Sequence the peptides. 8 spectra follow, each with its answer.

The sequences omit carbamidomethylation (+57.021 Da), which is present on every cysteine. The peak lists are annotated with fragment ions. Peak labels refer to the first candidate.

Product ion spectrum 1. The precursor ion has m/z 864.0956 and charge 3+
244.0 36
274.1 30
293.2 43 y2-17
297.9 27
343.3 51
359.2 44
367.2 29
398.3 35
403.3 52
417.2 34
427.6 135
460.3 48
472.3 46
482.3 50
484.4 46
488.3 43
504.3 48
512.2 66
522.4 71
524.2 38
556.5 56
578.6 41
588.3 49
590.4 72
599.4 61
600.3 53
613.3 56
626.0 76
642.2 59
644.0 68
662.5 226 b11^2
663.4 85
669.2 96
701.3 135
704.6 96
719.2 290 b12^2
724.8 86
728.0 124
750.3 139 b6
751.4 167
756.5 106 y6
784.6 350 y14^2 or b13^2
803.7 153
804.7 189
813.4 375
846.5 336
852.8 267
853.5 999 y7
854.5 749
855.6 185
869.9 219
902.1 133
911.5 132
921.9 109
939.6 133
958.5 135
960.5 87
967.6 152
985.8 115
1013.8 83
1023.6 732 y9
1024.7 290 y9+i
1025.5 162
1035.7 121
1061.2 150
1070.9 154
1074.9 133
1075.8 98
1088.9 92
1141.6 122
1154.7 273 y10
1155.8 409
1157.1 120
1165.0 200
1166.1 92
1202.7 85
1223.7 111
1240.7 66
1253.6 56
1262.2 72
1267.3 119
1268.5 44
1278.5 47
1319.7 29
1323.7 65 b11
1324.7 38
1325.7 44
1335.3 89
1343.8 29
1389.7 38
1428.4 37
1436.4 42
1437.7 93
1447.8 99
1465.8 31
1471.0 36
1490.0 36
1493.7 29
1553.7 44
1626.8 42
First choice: DKFMDICIENGIMGIPSFLVYK
Estimated probability: 99%
Other contenders: n/a
Calculated monoisotopic mass: 2589.2681 Da
Backbone bonds with an ion: 6 of 21
From protein: Thioredoxin homolog (NWMN_1637, A0A0H3K931)
Position in protein: 55-76
Order taken from the database: D1-I6, C7-G11, G14-I15, S17-K22

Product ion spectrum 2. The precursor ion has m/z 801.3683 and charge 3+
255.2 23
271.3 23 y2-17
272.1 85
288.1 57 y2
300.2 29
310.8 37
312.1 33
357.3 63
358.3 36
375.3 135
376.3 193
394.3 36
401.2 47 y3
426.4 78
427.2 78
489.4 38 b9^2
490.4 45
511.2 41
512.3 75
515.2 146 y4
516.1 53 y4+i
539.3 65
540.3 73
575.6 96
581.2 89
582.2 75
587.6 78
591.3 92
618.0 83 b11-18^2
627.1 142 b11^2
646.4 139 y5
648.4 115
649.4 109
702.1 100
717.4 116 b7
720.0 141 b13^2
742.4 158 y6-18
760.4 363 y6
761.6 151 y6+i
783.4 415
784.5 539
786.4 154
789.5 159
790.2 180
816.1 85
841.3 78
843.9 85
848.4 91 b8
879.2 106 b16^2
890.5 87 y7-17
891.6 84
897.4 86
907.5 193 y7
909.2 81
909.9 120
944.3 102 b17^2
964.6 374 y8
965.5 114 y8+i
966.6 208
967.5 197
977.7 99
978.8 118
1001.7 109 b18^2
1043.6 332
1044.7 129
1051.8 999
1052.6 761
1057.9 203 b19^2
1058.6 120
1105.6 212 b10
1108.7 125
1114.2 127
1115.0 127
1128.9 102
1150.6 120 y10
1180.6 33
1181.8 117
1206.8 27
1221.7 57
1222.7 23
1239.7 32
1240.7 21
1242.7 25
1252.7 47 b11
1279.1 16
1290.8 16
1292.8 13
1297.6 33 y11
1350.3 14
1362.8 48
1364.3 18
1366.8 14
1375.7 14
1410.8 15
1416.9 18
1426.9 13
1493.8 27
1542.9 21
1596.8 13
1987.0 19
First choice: KGEGDMVMEQFGEGFNMNIIR
Estimated probability: 99%
Other contenders: n/a
Calculated monoisotopic mass: 2401.0865 Da
Backbone bonds with an ion: 12 of 20
From protein: GMP synthase [glutamine-hydrolyzing] (guaA, A6QE71)
Position in protein: 258-278
Order taken from the database: K1-V7, G12-E13, I20-R21

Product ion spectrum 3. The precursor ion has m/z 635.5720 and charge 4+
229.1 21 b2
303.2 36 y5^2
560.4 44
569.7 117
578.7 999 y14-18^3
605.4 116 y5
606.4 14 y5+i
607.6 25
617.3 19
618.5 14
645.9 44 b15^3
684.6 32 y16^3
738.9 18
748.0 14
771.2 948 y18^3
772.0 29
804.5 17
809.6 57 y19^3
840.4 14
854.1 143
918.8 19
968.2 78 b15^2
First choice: LDPYWLYHLYDKDIVPFEGR
Estimated probability: 90%
Other contenders: n/a
Calculated monoisotopic mass: 2538.2583 Da
Backbone bonds with an ion: 4 of 19
Order taken from the database: P3-Y4, W5-V15, P16-R20

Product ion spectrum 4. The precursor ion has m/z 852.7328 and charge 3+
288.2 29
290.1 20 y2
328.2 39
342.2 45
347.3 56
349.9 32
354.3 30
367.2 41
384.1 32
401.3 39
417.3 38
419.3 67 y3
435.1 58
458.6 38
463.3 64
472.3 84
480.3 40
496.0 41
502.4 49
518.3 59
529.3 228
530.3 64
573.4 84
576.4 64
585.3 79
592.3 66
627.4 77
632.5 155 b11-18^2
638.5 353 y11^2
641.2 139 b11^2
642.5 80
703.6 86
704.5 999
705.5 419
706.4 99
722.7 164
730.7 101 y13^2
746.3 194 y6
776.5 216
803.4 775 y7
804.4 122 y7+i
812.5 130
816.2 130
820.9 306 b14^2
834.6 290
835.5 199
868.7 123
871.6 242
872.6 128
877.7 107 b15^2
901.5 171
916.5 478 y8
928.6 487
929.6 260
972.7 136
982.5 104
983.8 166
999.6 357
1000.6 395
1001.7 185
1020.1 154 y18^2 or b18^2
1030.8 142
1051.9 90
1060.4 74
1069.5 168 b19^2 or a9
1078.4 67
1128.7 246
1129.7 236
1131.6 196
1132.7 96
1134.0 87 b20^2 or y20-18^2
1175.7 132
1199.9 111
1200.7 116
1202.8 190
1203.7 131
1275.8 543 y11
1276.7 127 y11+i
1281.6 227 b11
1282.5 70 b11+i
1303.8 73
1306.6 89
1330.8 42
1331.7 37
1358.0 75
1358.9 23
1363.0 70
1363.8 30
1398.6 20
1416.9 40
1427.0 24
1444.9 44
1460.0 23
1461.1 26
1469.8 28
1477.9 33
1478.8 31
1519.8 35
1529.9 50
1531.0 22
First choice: DRDMSFANCALPYVIGEVVEDR
Estimated probability: 90%
Other contenders: n/a
Calculated monoisotopic mass: 2555.1785 Da
Backbone bonds with an ion: 7 of 21
From protein: Coenzyme A disulfide reductase (cdr, A6QFI1)
Position in protein: 35-56
Order taken from the database: D1-C9, A10-L11, P12-V14, E17-V19, D21-R22

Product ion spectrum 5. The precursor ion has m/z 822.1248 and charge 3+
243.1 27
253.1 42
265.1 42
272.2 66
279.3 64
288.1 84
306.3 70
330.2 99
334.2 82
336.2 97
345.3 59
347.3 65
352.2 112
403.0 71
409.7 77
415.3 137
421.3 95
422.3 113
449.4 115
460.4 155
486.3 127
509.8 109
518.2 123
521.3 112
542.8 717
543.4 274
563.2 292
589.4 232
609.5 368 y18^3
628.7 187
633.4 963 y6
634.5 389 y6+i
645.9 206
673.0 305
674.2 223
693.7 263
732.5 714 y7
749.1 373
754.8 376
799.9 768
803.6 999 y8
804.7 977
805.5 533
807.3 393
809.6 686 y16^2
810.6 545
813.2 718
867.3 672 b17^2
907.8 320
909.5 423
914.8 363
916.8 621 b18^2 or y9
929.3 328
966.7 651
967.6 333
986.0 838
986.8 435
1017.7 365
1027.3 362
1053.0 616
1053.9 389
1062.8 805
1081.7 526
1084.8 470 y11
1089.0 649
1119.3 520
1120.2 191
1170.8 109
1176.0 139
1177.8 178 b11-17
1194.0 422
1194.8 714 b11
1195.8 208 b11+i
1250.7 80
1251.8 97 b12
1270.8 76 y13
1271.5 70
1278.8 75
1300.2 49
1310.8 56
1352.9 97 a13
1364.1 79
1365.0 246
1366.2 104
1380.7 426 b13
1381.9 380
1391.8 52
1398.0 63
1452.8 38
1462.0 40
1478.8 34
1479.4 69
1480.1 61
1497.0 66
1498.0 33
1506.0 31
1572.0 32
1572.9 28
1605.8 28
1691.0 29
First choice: IILIGEHAVTFGEPAIAVPFNAGK
Estimated probability: 90%
Other contenders: n/a
Calculated monoisotopic mass: 2463.3526 Da
Backbone bonds with an ion: 8 of 23
From protein: mevalonate kinase (mvaK1, A0A0H3KEQ1)
Position in protein: 13-36
Order taken from the database: I1-E6, H7-A8, V9-F11, P14-I16, P19-K24

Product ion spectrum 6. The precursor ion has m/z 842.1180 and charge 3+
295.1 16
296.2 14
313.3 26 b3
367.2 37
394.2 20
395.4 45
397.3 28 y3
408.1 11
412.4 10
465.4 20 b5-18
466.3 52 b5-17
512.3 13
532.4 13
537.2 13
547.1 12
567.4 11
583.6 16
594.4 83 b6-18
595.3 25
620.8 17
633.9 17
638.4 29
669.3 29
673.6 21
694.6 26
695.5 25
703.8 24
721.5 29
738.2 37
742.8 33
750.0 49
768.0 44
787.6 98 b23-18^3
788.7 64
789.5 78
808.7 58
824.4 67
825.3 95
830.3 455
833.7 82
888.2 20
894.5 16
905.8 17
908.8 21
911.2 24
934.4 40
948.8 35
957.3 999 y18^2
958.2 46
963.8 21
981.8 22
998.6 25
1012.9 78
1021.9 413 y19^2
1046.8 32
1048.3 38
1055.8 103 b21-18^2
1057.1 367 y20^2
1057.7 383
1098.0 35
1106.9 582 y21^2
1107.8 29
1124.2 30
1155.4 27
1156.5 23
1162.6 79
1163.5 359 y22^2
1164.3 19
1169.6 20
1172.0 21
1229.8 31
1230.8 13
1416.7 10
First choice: QAIVAEPAGALSVSALENYKDHIK
Estimated probability: 90%
Other contenders: n/a
Calculated monoisotopic mass: 2523.3333 Da
Backbone bonds with an ion: 6 of 23
From protein: L-threonine dehydratase (ilvA, A0A0H3K9Q3)
Position in protein: 283-306
Order taken from the database: Q1-A2, P7-D21, H22-K24

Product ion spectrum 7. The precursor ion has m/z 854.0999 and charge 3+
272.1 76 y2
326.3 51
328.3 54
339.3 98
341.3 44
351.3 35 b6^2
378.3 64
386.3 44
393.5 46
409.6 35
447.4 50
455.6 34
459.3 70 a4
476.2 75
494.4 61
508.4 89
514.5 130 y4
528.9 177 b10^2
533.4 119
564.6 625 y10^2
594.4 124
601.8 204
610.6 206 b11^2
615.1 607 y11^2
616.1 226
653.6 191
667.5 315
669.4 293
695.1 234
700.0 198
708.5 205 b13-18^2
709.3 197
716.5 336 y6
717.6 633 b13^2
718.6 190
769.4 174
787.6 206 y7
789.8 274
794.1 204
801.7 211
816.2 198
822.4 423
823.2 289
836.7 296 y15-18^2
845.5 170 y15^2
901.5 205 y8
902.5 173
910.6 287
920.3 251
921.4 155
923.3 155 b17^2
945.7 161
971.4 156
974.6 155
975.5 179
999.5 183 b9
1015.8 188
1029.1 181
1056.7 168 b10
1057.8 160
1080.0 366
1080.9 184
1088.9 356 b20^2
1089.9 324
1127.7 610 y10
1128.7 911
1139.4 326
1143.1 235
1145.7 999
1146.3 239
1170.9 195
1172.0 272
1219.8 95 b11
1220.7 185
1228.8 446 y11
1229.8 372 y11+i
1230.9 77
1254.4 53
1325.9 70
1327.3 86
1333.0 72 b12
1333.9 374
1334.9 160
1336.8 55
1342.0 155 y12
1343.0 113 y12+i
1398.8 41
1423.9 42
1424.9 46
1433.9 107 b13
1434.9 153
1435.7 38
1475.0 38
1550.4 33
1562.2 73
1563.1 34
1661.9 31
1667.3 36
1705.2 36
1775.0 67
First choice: MFAHITVAQGYITPENATTEIPR
Estimated probability: 99%
Other contenders: n/a
Calculated monoisotopic mass: 2559.2792 Da
Backbone bonds with an ion: 13 of 22
From protein: Alpha-keto-acid decarboxylase (ipdC, A0A0H3KDI8)
Position in protein: 127-149
Order taken from the database: M1-T6, V7-A8, P14-E15, P22-R23

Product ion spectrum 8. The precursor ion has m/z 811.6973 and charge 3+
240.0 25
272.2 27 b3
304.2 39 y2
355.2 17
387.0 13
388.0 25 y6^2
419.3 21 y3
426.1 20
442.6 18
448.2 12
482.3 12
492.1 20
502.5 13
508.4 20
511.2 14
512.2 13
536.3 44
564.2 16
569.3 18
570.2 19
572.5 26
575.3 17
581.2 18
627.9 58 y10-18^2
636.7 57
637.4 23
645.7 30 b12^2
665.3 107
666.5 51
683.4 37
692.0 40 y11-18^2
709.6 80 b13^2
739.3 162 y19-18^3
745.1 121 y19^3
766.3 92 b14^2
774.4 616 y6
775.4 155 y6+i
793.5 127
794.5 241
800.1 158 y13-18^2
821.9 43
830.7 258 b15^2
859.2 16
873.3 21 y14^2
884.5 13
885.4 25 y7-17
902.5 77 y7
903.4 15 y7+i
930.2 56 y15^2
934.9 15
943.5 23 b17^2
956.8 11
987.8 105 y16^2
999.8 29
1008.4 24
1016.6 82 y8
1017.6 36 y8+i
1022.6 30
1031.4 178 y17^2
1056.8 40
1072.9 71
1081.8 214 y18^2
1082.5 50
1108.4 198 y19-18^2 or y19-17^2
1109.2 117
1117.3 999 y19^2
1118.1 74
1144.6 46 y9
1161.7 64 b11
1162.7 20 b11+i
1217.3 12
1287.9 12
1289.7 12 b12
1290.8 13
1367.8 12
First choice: TVATSDNKDTQQQNQPEEDER
Estimated probability: 99%
Other contenders: n/a
Calculated monoisotopic mass: 2432.0688 Da
Backbone bonds with an ion: 14 of 20
From protein: Uncharacterized protein (NWMN_2489, A0A0H3KJ14)
Position in protein: 10-30
Order taken from the database: T1-V2, K8-Q11, P16-E17, E20-R21

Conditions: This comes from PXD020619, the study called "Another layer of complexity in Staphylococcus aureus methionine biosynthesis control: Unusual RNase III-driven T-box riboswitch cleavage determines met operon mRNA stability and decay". Sampled organism(s): Staphylococcus aureus subsp. aureus str. Newman. The peptides result from digestion with trypsin. Low-resolution MS/MS; allow 0.5 m/z on fragment masses.